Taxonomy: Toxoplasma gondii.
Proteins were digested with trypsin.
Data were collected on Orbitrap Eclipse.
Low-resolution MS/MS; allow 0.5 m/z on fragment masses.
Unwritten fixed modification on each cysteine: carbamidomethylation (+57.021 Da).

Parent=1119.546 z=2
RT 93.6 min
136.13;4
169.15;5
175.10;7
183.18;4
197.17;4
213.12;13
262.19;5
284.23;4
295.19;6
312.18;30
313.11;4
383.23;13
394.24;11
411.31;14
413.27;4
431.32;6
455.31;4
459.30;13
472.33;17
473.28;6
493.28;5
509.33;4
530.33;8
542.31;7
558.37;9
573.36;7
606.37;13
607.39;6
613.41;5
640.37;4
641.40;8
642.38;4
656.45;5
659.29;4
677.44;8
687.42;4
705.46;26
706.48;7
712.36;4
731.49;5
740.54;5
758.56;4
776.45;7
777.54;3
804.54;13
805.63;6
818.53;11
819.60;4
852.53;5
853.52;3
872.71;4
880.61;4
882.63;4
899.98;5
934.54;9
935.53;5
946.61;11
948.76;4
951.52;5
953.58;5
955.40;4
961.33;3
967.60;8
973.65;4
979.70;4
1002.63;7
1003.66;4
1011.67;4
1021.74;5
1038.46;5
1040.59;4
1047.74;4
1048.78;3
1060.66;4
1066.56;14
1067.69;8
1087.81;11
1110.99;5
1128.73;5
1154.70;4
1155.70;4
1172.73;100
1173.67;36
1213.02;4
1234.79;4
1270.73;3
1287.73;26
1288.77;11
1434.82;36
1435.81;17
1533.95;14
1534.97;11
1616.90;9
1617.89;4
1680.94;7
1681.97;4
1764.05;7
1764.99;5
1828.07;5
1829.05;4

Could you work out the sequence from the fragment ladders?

Precursor at m/z 1119.546 and 2+, hence neutral mass 2237.077 Da.

The y-ion series, read from the C-terminus, with a start of 19.018 (water plus a proton):
y1 175.10: +156.08 = R
y2 262.19: +87.09 = S
y4 472.33: +210.14 = possibly L/I + P (order not shown)
y5 573.36: +101.03 = T
y7 731.49: +158.13 = possibly A + S, or G + T (order not shown)
y8 818.53: +87.04 = S
y9 946.61: +128.08 = K/Q
y11 1172.73: +226.12 = possibly E + P, or L/I + L/I (order not shown)
y12 1287.73: +115.00 = D
y13 1434.82: +147.09 = F
y14 1533.95: +99.13 = V
y15 1680.94: +146.99 = a gap consistent with F, or M(+15.99)
y16 1828.07: +147.13 = F
Last y ion to whole peptide (MH+): 410.01 = an unassigned stretch

b ladder as read from the N-terminus, with a proton (1.007) as the base:
b2 197.17: +196.16 = possibly P + V (order not shown)
b3 312.18: +115.01 = D
b4 411.31: +99.13 = V
b5 558.37: +147.06 = F
b6 705.46: +147.09 = a gap consistent with F, or M(+15.99)
b7 804.54: +99.08 = V
b8 951.52: +146.98 = F
b9 1066.56: +115.04 = D

Combined: [196.16]DVF[147.09]VFD[226.12](K/Q)S[158.13]T[210.14]SR. These steps give only the mass of each gap.

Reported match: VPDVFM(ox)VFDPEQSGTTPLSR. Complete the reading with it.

196.16: VP, 196.121 by calculation
147.09: M(ox), 147.035 by calculation
226.12: PE, 226.095 by calculation
158.13: GT, 158.069 by calculation
210.14: PL, 210.137 by calculation
Calculated mass 2237.067 Da; observed 2237.077 Da.

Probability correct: 99%
Identified fragments: 169.15 = a2, 175.10 = y1, 197.17 = b2, 262.19 = y2, 284.23 = a3, 312.18 = b3, 383.23 = a4, 411.31 = b4, 455.31 = y4-NH3, 472.33 = y4, 473.28 = y4 iso1, 530.33 = a5, 558.37 = b5, 573.36 = y5, 656.45 = y6-H2O, 677.44 = a6, 687.42 = b6-H2O, 705.46 = b6, 706.48 = b6 iso1, 731.49 = y7, 776.45 = a7, 804.54 = b7, 805.63 = b7 iso1, 818.53 = y8, 819.60 = y8 iso1, 934.54 = b8-NH3, 935.53 = b8-NH3 iso1, 946.61 = y9, 951.52 = b8, 1021.74 = y18^2, 1066.56 = b9, 1067.69 = b9 iso1, 1154.70 = y11-H2O, 1155.70 = y11-NH3, 1172.73 = y11, 1173.67 = y11 iso1, 1270.73 = y12-NH3, 1287.73 = y12, 1288.77 = y12 iso1, 1434.82 = y13, 1435.81 = y13 iso1, 1533.95 = y14, 1534.97 = y14 iso1, 1680.94 = y15, 1681.97 = y15 iso1, 1828.07 = y16, 1829.05 = y16 iso1